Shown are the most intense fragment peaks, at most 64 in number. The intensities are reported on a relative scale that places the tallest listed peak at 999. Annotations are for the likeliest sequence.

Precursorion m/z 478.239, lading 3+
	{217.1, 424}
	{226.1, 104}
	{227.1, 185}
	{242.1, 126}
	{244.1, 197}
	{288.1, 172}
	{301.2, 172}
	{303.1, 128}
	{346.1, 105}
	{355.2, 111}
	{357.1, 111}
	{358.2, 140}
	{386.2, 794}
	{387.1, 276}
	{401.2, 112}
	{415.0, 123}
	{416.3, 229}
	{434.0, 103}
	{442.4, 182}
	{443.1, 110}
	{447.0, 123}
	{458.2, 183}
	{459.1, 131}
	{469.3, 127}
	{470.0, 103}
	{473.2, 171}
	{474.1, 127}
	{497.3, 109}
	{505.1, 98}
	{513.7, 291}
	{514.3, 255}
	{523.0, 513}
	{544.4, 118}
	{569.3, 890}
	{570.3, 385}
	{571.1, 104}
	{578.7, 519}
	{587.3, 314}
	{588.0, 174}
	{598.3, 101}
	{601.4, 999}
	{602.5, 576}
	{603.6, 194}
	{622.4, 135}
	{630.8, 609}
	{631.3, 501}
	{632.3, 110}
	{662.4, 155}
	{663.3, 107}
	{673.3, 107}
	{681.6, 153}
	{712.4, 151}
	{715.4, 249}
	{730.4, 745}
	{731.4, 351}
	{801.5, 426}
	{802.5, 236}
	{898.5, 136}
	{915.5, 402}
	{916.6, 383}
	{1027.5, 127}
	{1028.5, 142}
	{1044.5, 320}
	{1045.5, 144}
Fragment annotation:
303.1 y2 +RK
416.3 y3 +I
544.4 y4 +Q
601.4 y5 +G
301.2 y5++
730.4 y6 +E
801.5 y7 +A
401.2 y7++
915.5 y8 +N
458.2 y8++
1044.5 y9 +E
523.0 y9++
587.3 y10++ +E
630.8 y11++ +S
681.6 y12++ +T
712.4 y6-H2O
898.5 y8-NH3
1027.5 y9-NH3
242.1 b3-H2O
731.4 y6 13C
802.5 y7 13C
1045.5 y9 13C
Ranked matches:
  ATSEENAEGQIRK (0.99)
PTMs: none
Formula: C57H97N19O24
Calculated mass: 1431.6954 Da
Explained intensity: 41%
Bond coverage: 11 of 12
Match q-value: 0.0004
Stretches of unproven order: R12-K13

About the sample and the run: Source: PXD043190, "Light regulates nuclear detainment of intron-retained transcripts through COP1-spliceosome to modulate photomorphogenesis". This sample is of Arabidopsis thaliana origin. The sample: genotype: DCS6 overexpression (YFP tag); treatment: immunoprecipitation bait DCS6 (YFP tag). Digestion enzyme: trypsin. The instrument was Orbitrap Fusion, and the fragmentation method was HCD. MS2 resolution: low (0.5 m/z tolerance).